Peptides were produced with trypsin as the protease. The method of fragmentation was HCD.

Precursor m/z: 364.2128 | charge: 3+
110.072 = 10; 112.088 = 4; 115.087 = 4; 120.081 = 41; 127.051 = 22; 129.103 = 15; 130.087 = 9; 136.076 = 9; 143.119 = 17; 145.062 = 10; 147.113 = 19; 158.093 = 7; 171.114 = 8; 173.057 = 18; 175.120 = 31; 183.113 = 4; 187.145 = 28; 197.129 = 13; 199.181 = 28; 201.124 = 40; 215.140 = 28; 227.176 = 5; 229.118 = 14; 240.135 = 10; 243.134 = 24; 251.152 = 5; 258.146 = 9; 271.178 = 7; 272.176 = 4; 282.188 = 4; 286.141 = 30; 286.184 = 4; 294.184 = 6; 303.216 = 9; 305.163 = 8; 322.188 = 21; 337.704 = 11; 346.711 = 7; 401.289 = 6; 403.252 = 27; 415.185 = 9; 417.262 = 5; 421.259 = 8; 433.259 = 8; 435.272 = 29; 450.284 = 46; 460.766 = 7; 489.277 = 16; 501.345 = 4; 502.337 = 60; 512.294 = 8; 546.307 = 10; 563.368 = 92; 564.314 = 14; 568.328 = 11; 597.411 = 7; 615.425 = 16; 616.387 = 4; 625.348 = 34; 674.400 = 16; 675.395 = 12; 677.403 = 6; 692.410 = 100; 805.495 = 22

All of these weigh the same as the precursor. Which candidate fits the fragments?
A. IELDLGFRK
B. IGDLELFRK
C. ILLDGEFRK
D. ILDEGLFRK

B. Count the b and y ions that match: 5 for A, 13 for B, 5 for C and 7 for D.

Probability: 0.99
Matched peaks: 147.113 y(1) +K; 303.216 y(2) +R; 450.284 y(3) +F; 563.368 y(4) +L; 282.188 y(4)^2; 692.410 y(5) +E; 346.711 y(5)^2; 805.495 y(6) +L; 403.252 y(6)^2; 460.766 y(7)^2 +D; 489.277 y(8)^2 +G; 171.114 b(2) +IG; 286.141 b(3) +D; 129.103 y(1)-H2O; 130.087 y(1)-NH3; 433.259 y(3)-NH3; 674.400 y(5)-H2O; 337.704 y(5)-H2O^2; 143.119 a(2); 258.146 a(3); 145.062 GD-CO internal; 173.057 GD internal; 201.124 DL-CO internal; 215.140 LE-CO internal; 229.118 DL internal; 243.134 LE internal; 415.185 GDLE internal; 417.262 LFR internal; 546.307 ELFR internal; 112.088 imm R-NH3; 120.081 imm F